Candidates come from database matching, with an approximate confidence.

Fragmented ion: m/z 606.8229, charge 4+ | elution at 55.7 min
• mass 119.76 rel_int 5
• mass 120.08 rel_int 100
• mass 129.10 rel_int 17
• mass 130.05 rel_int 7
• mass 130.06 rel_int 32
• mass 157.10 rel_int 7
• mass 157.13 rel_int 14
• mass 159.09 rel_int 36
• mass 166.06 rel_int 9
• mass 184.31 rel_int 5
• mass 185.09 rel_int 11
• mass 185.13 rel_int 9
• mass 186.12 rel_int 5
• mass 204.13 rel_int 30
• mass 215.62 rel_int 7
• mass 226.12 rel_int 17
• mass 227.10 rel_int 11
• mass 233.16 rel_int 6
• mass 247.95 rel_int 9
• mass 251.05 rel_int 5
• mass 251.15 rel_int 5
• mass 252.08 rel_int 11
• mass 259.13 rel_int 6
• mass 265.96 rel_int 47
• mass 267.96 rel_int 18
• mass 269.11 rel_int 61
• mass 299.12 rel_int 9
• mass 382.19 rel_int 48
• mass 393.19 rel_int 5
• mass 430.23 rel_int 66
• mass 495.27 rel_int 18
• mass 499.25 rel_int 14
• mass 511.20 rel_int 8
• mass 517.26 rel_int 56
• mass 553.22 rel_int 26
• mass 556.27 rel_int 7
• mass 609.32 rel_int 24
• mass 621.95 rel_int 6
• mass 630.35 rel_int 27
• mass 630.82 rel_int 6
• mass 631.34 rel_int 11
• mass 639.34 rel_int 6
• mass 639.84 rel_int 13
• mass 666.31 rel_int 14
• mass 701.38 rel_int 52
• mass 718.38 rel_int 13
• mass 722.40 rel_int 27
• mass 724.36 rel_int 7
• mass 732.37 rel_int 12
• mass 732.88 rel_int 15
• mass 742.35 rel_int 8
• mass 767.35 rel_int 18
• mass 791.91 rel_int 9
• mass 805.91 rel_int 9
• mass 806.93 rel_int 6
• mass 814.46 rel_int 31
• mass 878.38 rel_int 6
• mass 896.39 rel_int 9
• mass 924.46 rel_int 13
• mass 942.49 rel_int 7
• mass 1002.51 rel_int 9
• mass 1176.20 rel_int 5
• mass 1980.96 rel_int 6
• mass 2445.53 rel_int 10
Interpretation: MHLINISDKPQWFLAISPEGK
How sure: confident, 99%
Precursor error: -1.9 ppm | Intensity explained: 67% | Bonds covered: 14 of 20 | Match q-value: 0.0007 | Residues the ladder does not order: M1-H2, S7-D8, K9-Q11, P18-E19, G20-K21
Peak assignments:
* 120.08 = imm(F)
* 129.10 = y1-H2O+
* 157.10 = int. SP-CO
* 157.13 = int. LA-CO
* 159.09 = imm(W)
* 185.09 = int. SP
* 185.13 = int. LA
* 186.12 = y2-H2O+
* 204.13 = y2+
* 215.62 = y4++
* 226.12 = int. PQ
* 227.10 = int. PE
* 251.15 = int. HL
* 259.13 = y5++
* 269.11 = b2+
* 382.19 = b3+
* 430.23 = y4+
* 495.27 = b4+
* 499.25 = y5-H2O+
* 517.26 = y5+
* 609.32 = b5+
* 630.35 = y6+
* 639.34 = b11++
* 701.38 = y7+
* 722.40 = b6+
* 732.37 = b12++
* 732.88 = b12++ M+1
* 805.91 = b13++
* 814.46 = y8+
* 924.46 = b8+

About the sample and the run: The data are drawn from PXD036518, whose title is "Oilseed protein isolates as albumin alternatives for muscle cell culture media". The proteins had been digested by trypsin. Mass spectrometer Orbitrap Exploris 480, fragmentation HCD.